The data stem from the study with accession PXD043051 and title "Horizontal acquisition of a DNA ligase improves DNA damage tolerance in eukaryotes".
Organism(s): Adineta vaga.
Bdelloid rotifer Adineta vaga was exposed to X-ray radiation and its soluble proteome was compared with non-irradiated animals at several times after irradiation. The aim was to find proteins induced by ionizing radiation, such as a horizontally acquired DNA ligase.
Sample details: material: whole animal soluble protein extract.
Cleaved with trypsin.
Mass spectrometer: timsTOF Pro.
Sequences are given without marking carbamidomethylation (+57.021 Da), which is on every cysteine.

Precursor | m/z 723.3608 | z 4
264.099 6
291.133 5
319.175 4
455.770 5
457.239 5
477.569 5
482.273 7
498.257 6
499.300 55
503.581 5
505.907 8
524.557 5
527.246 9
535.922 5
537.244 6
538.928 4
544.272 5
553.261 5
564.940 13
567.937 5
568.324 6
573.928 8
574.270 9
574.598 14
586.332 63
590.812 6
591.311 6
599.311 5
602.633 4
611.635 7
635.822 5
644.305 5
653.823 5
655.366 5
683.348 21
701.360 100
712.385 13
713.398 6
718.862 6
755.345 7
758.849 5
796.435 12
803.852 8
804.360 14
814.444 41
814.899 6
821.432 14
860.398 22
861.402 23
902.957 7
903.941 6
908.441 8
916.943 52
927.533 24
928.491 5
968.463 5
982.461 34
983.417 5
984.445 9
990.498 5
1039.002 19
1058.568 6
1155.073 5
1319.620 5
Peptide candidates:
1. DPNSNARPDITHQCLLMLLDSPLNR | 0.90
PTMs: only the fixed ones
Formula: C121H200N38O40S2
Theoretical neutral mass: 2889.4225 Da
Precursor mass error: -2.9 ppm
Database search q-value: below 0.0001
Measured neutral mass: 2889.414 Da
Order not fixed by the main ion series: D1-R7, P8-C14, P22-R25
Matched peaks: [(482.273, "y4-NH3+"), (499.300, "y4+"), (568.324, "y5-H2O+"), (586.332, "y5+"), (611.635, "b16+++"), (683.348, "y6-H2O+"), (701.360, "y6+"), (718.862, "p-H2O++++"), (755.345, "b7+"), (796.435, "y7-H2O+"), (803.852, "b14++"), (804.360, "b14++ isotope"), (814.444, "y7+"), (860.398, "b15++"), (916.943, "b16++"), (927.533, "y8+"), (982.461, "b17++"), (1039.002, "b18++"), (1058.568, "y9+")]